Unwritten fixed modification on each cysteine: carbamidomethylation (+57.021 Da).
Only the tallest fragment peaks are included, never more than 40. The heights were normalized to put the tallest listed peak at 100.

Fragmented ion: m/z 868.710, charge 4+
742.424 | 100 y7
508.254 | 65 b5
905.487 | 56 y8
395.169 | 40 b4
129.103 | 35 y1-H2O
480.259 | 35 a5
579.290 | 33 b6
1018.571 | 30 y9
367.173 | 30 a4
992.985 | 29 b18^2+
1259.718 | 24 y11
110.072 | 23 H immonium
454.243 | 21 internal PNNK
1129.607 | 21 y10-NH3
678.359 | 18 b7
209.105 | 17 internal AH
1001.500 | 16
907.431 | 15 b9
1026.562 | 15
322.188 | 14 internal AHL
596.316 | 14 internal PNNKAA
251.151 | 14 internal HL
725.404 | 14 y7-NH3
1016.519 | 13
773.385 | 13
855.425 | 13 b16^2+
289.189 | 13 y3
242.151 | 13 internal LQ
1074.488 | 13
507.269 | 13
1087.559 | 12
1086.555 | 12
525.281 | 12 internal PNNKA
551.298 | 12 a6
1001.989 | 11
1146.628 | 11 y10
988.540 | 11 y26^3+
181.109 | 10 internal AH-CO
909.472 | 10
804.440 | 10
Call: GEAHLAVNDFELARADFQKVLQLYPNNKAAK as its M+1 isotope [85%]
Calculated monoisotopic mass: 3469.8106 Da
Explained intensity: 84%
Source protein: Peptidyl-prolyl cis-trans isomerase FKBP4 (FKBP4, Q02790)
Residues: 360-390
Precursor neutral mass: 3470.811 Da (M+1 peak)
Residues the ladder does not order: G1-H4, N8-D9, F10-D16, F17-Q18, K19-V20, P25-K28, A29-K31

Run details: Source species: Homo sapiens. Peptides were produced with trypsin as the protease. The peptide ions were fragmented by HCD.